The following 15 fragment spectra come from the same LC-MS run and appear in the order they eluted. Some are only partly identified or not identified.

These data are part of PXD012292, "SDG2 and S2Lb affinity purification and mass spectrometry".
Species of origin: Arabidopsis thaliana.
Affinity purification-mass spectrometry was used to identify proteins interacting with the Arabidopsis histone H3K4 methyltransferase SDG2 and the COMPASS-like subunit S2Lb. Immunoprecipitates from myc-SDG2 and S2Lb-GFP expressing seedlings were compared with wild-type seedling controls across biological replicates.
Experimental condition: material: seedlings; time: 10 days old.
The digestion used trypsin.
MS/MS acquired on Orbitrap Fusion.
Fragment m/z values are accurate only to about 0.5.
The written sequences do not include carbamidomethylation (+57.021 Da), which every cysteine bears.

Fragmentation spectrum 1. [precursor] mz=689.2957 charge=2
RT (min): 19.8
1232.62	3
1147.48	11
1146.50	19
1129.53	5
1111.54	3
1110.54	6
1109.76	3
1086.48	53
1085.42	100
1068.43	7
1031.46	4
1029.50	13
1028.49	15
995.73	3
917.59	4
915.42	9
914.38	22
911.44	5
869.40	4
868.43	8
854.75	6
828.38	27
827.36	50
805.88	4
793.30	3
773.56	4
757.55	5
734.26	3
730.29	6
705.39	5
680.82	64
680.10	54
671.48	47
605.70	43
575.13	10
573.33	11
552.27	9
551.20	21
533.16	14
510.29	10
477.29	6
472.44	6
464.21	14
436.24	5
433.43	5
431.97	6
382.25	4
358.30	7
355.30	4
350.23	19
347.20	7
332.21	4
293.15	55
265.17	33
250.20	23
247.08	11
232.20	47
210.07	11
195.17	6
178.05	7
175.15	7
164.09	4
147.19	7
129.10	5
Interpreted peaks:
175.15: y1 +R
232.20: y2 +G
347.20: y3 +D
510.29: y4 +Y
730.29: y6 +GY
827.36: y7 +P
914.38: y8 +S
1028.49: y9 +N
1085.42: y10 +G
293.15: b2 +[Delta:H(2)C(2)]-EH
350.23: b3 +G
464.21: b4 +N
551.20: b5 +S
705.39: b7 +PG
868.43: b8 +Y
1031.46: b9 +Y
1146.50: b10 +D
1068.43: y10-NH3
332.21: b3-H2O
533.16: b5-H2O
1129.53: b10-NH3
265.17: a2
436.24: a4
680.10: prec-H2O++
552.27: b5 13C
828.38: y7 13C
869.40: b8 13C
915.42: y8 13C
1086.48: y10 13C
1147.48: b10 13C
Possible identities:
* [Delta:H(2)C(2)]-EHGNSPGYYDGR, 55%

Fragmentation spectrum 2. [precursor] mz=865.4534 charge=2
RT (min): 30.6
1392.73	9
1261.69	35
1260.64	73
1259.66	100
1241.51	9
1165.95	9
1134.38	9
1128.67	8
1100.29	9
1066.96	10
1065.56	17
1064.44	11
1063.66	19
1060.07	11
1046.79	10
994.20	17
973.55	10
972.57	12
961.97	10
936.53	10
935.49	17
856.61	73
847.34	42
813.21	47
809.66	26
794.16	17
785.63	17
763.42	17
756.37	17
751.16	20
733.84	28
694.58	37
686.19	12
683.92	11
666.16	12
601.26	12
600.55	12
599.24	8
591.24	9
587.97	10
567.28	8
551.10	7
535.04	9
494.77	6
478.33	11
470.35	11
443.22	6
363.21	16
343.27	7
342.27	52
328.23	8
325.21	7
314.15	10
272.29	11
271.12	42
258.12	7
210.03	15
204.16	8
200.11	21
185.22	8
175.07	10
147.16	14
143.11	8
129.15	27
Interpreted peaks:
147.16: y1 +K
363.21: y3 +SE
478.33: y4 +D
666.16: y6 +GM
935.49: y9 +GVL
1259.66: y12 +PVQ
694.58: y13++ +K
794.16: y15++ +QA
143.11: b2 +AA
271.12: b3 +Q
342.27: b4 +A
470.35: b5 +K
567.28: b6 +P
1063.66: b11
683.92: b14++ +GMD
129.15: y1-H2O
258.12: y2-H2O
591.24: y5-H2O
325.21: b4-NH3
314.15: a4
936.53: y9 13C
1260.64: y12 13C
Possible identities:
* AAQAKPVQGVLGMDSEK via the M+1 peak, 99%
Explained intensity: 44%
Stretches of unproven order: V7-Q8, G9-L11, G12-M13, S15-E16

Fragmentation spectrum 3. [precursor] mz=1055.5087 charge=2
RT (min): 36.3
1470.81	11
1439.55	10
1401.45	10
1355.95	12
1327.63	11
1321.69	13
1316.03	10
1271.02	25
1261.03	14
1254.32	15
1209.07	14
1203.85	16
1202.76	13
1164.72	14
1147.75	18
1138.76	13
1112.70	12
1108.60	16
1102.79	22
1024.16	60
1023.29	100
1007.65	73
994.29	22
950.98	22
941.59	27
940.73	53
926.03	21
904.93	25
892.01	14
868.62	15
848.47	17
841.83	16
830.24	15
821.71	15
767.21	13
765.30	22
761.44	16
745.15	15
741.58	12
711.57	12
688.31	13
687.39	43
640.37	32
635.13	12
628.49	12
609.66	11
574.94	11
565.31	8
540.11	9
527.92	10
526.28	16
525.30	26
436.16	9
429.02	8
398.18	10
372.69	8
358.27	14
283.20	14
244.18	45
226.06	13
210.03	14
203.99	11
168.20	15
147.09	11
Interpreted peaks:
147.09: y1 +K
244.18: y2 +P
358.27: y3 +N
429.02: y4 +A
640.37: y6 +NP
892.01: y15++
940.73: y16++ +P
226.06: y2-H2O
Possible identities:
* KTPNSYM[Oxidation]LQQFDNPANPK via the M+1 peak, 98%
Explained intensity: 16%
Protein match: Cysteine synthase, chloroplastic/chromoplastic (OASB, P47999)
Stretches of unproven order: K1-T2, N4-D12, N13-P14

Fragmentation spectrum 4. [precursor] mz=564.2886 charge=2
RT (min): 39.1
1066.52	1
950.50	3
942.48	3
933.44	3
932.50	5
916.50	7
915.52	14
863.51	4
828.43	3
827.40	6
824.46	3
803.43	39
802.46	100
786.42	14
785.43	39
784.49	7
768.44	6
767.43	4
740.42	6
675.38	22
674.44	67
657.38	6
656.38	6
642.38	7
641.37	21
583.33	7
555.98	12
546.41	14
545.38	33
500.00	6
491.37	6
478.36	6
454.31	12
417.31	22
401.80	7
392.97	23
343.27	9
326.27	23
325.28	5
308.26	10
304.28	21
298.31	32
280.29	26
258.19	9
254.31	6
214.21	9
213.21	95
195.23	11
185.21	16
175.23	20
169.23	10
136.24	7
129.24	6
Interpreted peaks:
175.23: y1 +R
304.28: y2 +E
417.31: y3 +L
545.38: y4 +Q
674.44: y5 +E
802.46: y6 +Q
401.80: y6++
915.52: y7 +I
213.21: b2 +[Delta:H(2)C(2)]-EG
326.27: b3 +I
454.31: b4 +Q
583.33: b5 +E
824.46: b7 +QL
656.38: y5-H2O
784.49: y6-H2O
785.43: y6-NH3
392.97: y6-H2O++
195.23: b2-H2O
308.26: b3-H2O
185.21: a2
298.31: a3
546.41: y4 13C
675.38: y5 13C
786.42: y6-NH3 13C
803.43: y6 13C
916.50: y7 13C
Possible identities:
* [Delta:H(2)C(2)]-EGIQEQLER, 80%

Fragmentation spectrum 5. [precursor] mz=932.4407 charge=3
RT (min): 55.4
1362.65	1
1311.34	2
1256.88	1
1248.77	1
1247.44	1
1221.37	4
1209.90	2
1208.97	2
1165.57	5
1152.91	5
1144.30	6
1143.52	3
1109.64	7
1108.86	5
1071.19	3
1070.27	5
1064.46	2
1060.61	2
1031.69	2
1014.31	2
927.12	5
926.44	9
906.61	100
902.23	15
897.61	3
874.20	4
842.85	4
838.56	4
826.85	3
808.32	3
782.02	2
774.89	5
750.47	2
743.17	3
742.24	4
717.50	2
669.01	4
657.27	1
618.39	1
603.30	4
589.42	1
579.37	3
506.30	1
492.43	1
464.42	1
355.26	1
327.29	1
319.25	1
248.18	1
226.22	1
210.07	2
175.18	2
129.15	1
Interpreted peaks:
1362.65: y13
750.47: y14++ +H
1060.61: y19++
1221.37: y22++ +HSP
579.37: b6
717.50: b13++
774.89: b14++ +D
1143.52: y21-H2O++
926.44: prec-H2O+++
Possible identities:
* IGIAHSPAW[Oxidation]FEAHDLADSQDGASIDR, 30%
* IGIAHSPAWFEAH[Oxidation]DLADSQDGASIDR, 5%

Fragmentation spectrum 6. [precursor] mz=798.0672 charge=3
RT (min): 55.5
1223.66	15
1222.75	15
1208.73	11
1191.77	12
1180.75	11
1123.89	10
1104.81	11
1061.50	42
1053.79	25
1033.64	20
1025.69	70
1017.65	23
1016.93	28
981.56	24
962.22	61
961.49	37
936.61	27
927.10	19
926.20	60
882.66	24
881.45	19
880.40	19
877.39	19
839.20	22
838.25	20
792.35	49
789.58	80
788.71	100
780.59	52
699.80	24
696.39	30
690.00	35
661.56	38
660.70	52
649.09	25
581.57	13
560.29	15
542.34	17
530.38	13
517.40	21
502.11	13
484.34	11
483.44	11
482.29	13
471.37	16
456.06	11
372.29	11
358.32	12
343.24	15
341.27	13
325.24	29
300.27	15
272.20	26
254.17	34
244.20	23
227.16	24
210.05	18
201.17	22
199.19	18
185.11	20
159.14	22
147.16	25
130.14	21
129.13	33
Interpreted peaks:
147.16: y1 +K
839.20: y16++
882.66: y17++ +S
926.20: y18++ +S
961.49: y19++ +A
1025.69: y20++ +Q
1061.50: y21++ +A
1104.81: y22++ +S
185.11: b2 +[Acetyl]-AA
272.20: b3 +S
343.24: b4 +A
471.37: b5 +Q
542.34: b6 +A
1017.65: b21++
1123.89: b23++ +VL
129.13: y1-H2O
341.27: y3-H2O
254.17: b3-H2O
325.24: b4-H2O
244.20: a3
792.35: prec-H2O+++
Possible identities:
* [Acetyl]-AASAQASSSVGESVAQTSEKDVLK, 35%

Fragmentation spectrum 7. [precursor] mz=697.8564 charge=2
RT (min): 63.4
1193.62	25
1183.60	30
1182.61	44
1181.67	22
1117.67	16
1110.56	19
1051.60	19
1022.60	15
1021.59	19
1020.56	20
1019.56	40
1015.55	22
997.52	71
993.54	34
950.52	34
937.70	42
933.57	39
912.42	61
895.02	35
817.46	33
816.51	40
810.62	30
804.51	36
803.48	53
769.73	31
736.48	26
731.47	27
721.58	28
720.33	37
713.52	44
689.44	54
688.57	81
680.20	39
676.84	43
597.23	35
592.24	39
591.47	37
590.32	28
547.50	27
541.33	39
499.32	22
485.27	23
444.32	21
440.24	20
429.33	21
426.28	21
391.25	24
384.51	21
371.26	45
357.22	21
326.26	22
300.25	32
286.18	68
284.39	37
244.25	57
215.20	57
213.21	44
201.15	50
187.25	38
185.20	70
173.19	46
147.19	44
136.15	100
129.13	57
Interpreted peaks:
147.19: y1 +K
591.47: y5
803.48: y7 +PD
950.52: y8 +F
1193.62: y10 +NE
201.15: b2 +SI
444.32: b4 +NE
129.13: y1-H2O
426.28: b4-H2O
173.19: a2
688.57: prec-H2O++
136.15: Imm-Y
Possible identities:
* SINEFPDPIAYK via the M+1 peak, 99%
Explained intensity: 24%
Stretches of unproven order: S1-I2, N3-E4, P6-D7, P8-Y11

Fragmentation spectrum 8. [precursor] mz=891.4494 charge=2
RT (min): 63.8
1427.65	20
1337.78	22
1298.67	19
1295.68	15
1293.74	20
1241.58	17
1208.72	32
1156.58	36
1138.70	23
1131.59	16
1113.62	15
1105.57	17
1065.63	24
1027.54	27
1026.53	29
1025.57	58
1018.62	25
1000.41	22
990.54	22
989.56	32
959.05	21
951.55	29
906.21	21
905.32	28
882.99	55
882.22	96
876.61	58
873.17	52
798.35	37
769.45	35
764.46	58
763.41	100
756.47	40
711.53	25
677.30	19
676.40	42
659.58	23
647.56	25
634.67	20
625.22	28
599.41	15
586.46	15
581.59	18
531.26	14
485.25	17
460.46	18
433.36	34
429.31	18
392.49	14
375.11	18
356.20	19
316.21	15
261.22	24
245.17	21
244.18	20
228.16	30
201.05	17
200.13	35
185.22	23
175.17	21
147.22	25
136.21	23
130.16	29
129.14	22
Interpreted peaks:
147.22: y1 +K
261.22: y2 +N
1025.57: y9
1156.58: y10 +M
1293.74: y11 +H
647.56: y11++
375.11: b4
625.22: b6 +IH
756.47: b7 +M
711.53: b13++
129.14: y1-H2O
130.16: y1-NH3
244.18: y2-NH3
460.46: a5
882.22: prec-H2O++
136.21: Imm-Y
1026.53: y9 13C
Possible identities:
* GLFGIHMPGYYNAVNK via the M+1 peak, 75%

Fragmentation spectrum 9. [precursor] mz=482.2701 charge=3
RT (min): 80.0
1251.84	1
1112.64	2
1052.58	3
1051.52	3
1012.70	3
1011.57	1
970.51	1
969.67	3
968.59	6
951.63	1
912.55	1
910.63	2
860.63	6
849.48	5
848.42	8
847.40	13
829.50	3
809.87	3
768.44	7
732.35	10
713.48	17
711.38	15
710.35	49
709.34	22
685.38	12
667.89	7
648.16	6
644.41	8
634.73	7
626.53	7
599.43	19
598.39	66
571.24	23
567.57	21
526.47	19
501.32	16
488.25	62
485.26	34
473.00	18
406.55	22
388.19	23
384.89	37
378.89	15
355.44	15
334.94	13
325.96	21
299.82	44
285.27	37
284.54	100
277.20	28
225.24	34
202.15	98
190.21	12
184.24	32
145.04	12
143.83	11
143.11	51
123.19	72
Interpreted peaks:
388.19: y4
501.32: y5 +L
598.39: y6 +P
299.82: y6++
713.48: y7 +D
860.63: y8 +F
277.20: b2 +[Delta:H(2)C(2)]-LH
488.25: b5 +PGG
732.35: b7 +PF
847.40: b8 +D
473.00: b9++ +P
644.41: y13-H2O++
829.50: b8-H2O
599.43: y6 13C
848.42: b8 13C
Possible identities:
* [Delta:H(2)C(2)]-LHPGGPFDPLGLAK, 85%
Explained intensity: 29%
Stretches of unproven order: L1-H2, P3-G5, G11-K14

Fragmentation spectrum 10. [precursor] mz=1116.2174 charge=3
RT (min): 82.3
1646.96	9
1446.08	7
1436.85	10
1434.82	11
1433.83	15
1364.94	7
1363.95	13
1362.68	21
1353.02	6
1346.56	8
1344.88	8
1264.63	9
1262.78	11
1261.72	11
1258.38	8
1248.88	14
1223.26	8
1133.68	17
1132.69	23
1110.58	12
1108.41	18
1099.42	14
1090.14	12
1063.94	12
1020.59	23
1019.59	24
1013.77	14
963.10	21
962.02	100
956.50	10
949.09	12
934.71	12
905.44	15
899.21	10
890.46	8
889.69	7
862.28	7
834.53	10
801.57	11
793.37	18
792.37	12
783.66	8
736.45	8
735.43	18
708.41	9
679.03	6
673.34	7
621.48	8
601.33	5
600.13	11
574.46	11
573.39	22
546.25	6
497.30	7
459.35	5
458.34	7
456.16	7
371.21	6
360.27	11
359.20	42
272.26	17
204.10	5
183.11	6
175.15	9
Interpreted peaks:
175.15: y1 +R
272.26: y2 +P
359.20: y3 +S
458.34: y4 +V
621.48: y5 +Y
735.43: y6 +N
834.53: y7 +V
1019.59: y9 +NA
1132.69: y10 +I
1261.72: y11 +E
1362.68: y12 +T
1433.83: y13 +A
1646.96: y16 +GGV
862.28: b7
801.57: b15++
1108.41: b22++
1363.95: b27++
1344.88: y12-H2O
899.21: b18-H2O++
905.44: y8 or a8
1110.58: prec-H2O+++
360.27: y3 13C
736.45: y6 13C
1133.68: y10 13C
1262.78: y11 13C
1434.82: y13 13C
Possible identities:
* [Delta:H(2)C(2)]-SAEYM[Oxidation]THAPLGSLNSVGGVATEINAVNYVSPR, 35%

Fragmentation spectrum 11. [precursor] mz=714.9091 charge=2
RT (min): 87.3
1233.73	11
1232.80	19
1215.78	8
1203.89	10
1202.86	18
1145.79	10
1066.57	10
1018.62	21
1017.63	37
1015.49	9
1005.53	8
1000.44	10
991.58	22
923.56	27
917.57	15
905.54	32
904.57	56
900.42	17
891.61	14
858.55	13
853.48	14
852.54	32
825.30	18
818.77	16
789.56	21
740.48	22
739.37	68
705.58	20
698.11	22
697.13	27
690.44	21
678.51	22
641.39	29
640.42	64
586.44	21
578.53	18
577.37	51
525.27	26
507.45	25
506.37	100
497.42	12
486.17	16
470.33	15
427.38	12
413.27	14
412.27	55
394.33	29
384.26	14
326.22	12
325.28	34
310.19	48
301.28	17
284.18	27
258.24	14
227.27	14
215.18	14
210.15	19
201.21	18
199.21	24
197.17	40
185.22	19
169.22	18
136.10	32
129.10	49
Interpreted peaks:
310.19: y2 +KY
506.37: y4 +PV
577.37: y5 +A
690.44: y6 +L
789.56: y7 +V
904.57: y8 +D
1017.63: y9 +L
1145.79: y10 +Q
1232.80: y11 +S
197.17: b2 +[Delta:H(2)C(2)]-LG
284.18: b3 +S
412.27: b4 +Q
525.27: b5 +L
640.42: b6 +D
739.37: b7 +V
852.54: b8 +L
923.56: b9 +A
394.33: b4-H2O
169.22: a2
384.26: a4
497.42: a5
136.10: Imm-Y
413.27: b4 13C
507.45: y4 13C
578.53: y5 13C
641.39: b6 13C
740.48: b7 13C
853.48: b8 13C
905.54: y8 13C
1018.62: y9 13C
1233.73: y11 13C
Possible identities:
* [Delta:H(2)C(2)]-LGSQLDVLAPVKY, 85%
Explained intensity: 63%
Stretches of unproven order: L1-G2, P10-V11, K12-Y13

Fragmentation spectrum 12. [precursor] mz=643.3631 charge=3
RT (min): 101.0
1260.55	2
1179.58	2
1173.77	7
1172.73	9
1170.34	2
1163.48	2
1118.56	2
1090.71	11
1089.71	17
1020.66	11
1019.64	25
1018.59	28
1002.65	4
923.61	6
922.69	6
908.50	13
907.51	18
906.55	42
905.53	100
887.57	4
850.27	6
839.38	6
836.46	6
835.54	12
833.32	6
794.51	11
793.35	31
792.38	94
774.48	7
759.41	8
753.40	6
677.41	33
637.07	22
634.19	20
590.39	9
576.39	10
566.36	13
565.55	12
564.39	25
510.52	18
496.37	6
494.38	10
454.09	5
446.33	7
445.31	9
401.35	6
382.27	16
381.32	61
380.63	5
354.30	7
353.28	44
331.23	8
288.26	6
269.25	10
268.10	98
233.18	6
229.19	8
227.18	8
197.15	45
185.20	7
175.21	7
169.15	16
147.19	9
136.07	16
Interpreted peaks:
175.21: y1 +R
288.26: y2 +I
401.35: y3 +L
564.39: y4 +Y
677.41: y5 +I
835.54: y7 +SA
922.69: y8 +S
510.52: y9++ +P
229.19: b2 +ID
905.53: y8-NH3
1002.65: y9-NH3
445.31: a4 or b8-H2O++
637.07: prec-H2O+++
136.07: Imm-Y
565.55: y4 13C
836.46: y7 13C
906.55: y8-NH3 13C
Possible identities:
* IDPFHALLPSSAIYLIR via the M+2 peak, 90%
Explained intensity: 31%
Stretches of unproven order: I1-D2, P3-L8, S11-A12

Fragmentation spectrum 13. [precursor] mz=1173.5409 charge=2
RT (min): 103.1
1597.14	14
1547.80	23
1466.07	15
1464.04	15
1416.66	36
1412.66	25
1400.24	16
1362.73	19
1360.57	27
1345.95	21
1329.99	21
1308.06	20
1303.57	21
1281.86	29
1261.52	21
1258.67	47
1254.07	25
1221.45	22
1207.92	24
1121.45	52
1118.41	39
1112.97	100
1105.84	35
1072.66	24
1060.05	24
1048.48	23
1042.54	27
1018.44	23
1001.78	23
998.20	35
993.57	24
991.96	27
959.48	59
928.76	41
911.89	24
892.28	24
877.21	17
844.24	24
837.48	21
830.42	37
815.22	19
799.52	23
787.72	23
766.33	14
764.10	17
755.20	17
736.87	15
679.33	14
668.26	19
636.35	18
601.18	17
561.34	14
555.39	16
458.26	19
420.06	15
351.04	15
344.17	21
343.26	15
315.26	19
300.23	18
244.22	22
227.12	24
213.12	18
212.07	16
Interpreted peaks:
315.26: y3 +PAK
830.42: y9
959.48: y10 +E
1072.66: y11 +L
1258.67: y13 +GE
1416.66: y15 +SA
1547.80: y16 +M
344.17: b3 +[Acetyl]-MGI
458.26: b4 +N
555.39: b5 +P
668.26: b6 +I
799.52: b7 +M
213.12: b2-H2O
Possible identities:
* [Acetyl]-MGINPIMMSAGELESGNAGEPAK, 75%

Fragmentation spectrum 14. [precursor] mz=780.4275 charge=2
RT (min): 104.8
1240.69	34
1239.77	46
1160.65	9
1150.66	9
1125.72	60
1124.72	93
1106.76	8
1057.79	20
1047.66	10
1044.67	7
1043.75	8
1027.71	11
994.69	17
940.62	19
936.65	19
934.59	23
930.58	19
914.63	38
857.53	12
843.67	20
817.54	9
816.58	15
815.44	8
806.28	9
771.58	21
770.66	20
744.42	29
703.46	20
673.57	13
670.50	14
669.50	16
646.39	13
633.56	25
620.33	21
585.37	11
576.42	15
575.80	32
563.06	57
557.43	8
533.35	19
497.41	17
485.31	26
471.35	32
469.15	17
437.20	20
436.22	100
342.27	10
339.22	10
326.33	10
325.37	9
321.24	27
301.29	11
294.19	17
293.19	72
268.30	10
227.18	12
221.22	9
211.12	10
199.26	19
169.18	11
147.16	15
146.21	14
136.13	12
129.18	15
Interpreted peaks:
147.16: y1 +K
471.35: y4 +PVK
673.57: y6 +SD
744.42: y7 +A
857.53: y8 +L
914.63: y9 +G
1027.71: y10 +L
1124.72: y11 +P
563.06: y11++
1239.77: y12 +D
321.24: b2 +[Delta:H(2)C(2)]-FF
436.22: b3 +D
533.35: b4 +P
646.39: b5 +L
703.46: b6 +G
816.58: b7 +L
129.18: y1-H2O
1106.76: y11-H2O
146.21: a1
293.19: a2
771.58: prec-H2O++
437.20: b3 13C
817.54: b7 13C
1125.72: y11 13C
1240.69: y12 13C
Possible identities:
* [Delta:H(2)C(2)]-FFDPLGLASDPVKK, 85%
Explained intensity: 58%
Protein match: Chlorophyll a-b binding protein CP29.2, chloroplastic (LHCB4.2, Q9XF88)
Stretches of unproven order: F1-F2, S9-D10, P11-K13

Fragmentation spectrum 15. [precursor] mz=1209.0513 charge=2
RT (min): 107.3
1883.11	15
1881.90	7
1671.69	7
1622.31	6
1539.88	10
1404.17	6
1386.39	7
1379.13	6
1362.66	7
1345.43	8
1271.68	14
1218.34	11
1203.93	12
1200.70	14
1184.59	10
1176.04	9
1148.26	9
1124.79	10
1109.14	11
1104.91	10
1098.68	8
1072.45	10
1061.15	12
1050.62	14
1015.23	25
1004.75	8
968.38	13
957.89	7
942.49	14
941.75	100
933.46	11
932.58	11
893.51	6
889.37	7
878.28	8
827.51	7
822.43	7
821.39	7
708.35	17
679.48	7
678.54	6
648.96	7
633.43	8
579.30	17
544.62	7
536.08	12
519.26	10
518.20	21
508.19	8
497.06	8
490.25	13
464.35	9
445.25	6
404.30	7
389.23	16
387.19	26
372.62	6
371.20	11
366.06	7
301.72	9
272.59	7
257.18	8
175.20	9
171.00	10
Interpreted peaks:
464.35: y3 +W[Dioxidation]VK
579.30: y4 +D
708.35: y5 +E
821.39: y6 +I
968.38: y7 +F
1184.59: y9 +TD
1271.68: y10 +S
1671.69: y14
1881.90: y16 +PL
941.75: y16++
1015.23: y17++ +F
171.00: b2 +GL
389.23: b4 +MS
536.08: b5 +F
633.43: b6 +P
827.51: y14-H2O++
932.58: y16-H2O++
371.20: b4-H2O
518.20: b5-H2O
508.19: a5
Possible identities:
* GLMSFPLDGNNSTDFIEDW[Dioxidation]VK, 90%
Explained intensity: 45%
Stretches of unproven order: G1-L2, M3-S4, D8-N11, T13-D14, W19-K21